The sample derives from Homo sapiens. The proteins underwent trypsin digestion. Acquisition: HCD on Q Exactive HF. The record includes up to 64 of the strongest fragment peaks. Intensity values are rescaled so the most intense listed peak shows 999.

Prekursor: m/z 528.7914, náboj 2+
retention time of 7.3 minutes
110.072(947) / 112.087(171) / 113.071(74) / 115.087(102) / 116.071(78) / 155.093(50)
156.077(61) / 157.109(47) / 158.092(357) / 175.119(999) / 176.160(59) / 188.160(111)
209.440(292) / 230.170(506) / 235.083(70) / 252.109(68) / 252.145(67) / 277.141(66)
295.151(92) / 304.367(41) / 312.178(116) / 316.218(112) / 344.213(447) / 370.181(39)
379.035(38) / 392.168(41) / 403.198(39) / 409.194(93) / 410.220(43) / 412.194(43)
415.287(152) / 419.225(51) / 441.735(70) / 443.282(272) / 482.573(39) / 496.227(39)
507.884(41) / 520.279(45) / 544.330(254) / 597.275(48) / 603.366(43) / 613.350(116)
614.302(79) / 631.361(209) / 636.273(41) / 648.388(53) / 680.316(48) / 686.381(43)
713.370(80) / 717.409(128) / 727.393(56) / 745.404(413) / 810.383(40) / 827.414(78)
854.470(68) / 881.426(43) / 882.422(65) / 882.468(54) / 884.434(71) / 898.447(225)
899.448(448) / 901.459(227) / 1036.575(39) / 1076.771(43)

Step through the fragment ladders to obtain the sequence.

Taking the precursor at m/z 528.7914 with its charge of 2+, we get a neutral mass of 1055.568 Da.

y series (read from the C-terminus; start 19.018, water plus a proton):
y1 175.119: +156.101 = R
y2 312.178: +137.059 = H
y(n) 614.302: +302.124 = an unread stretch
y(n) 713.370: +99.068 = V
Last y -> MH+ (whole peptide): 343.21 = N with the terminal +229.16

b-ion ladder, read starting at the N-terminus, from a single proton (1.007):
b1 344.213: +343.206 = N with the terminal +229.16
b2 443.282: +99.069 = V
b3 544.330: +101.048 = T
b4 631.361: +87.031 = S
b5 745.404: +114.043 = N
b6 882.468: +137.064 = H
MH+ - H2O - last b ion: 156.10 = R

The matching sequence is (+229.16)-NVTSNHR, which has a calculated mass of 1055.567 Da.

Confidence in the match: almost certain, 99%
Peak assignments: 110.072 -> imm(H); 112.087 -> imm(R-NH3); 157.109 -> y(1)-H2O; 158.092 -> y(1)-NH3; 175.119 -> y(1); 230.170 -> intact tag; 252.109 -> internal NH; 295.151 -> y(2)-NH3; 312.178 -> y(2); 316.218 -> a(1); 344.213 -> b(1); 409.194 -> y(3)-NH3; 415.287 -> a(2); 441.735 -> b(6)^2+; 443.282 -> b(2); 496.227 -> y(4)-NH3; 520.279 -> precursor-NH3^2+; 544.330 -> b(3); 597.275 -> y(5)-NH3; 603.366 -> a(4); 613.350 -> b(4)-H2O; 614.302 -> y(5); 631.361 -> b(4); 713.370 -> y(6); 717.409 -> a(5); 727.393 -> b(5)-H2O; 745.404 -> b(5); 854.470 -> a(6); 882.468 -> b(6)